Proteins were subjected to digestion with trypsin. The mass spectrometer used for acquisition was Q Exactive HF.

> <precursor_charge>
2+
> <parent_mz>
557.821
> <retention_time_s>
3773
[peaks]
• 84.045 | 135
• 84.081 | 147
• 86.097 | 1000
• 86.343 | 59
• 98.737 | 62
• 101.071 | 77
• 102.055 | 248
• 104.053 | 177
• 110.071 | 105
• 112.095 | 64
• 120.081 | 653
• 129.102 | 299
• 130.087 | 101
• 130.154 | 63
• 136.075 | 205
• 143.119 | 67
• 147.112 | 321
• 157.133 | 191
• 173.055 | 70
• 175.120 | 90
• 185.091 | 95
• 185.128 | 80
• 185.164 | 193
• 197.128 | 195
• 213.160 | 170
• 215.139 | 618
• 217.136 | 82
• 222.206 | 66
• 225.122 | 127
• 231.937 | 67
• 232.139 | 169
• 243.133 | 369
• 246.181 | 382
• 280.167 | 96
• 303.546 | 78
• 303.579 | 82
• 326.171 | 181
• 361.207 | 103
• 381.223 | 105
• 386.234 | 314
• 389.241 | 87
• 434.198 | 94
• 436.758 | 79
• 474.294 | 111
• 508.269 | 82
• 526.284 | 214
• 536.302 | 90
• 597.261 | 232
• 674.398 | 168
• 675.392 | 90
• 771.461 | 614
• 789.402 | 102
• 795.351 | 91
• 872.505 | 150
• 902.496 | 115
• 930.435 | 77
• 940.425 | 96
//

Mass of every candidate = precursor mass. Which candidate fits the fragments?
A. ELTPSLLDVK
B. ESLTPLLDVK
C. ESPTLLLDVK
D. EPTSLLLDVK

ELTPSLLDVK, candidate A. Per candidate, the matched b and y ions number 9 for A, 4 for B, 4 for C and 4 for D.

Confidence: 99%
Fragment assignments: 84.045 -> imm(E-18); 84.081 -> imm(K-17); 86.097 -> imm(L/I); 102.055 -> a1; 129.102 -> y1-18; 130.087 -> y1-17; 147.112 -> y1; 185.091 -> int PS; 215.139 -> a2; 225.122 -> b2-18; 243.133 -> b2; 246.181 -> y2; 326.171 -> b3-18; 361.207 -> y3; 386.234 -> y7^2+; 436.758 -> y8^2+; 474.294 -> y4; 526.284 -> int PSLLD; 771.461 -> y7; 872.505 -> y8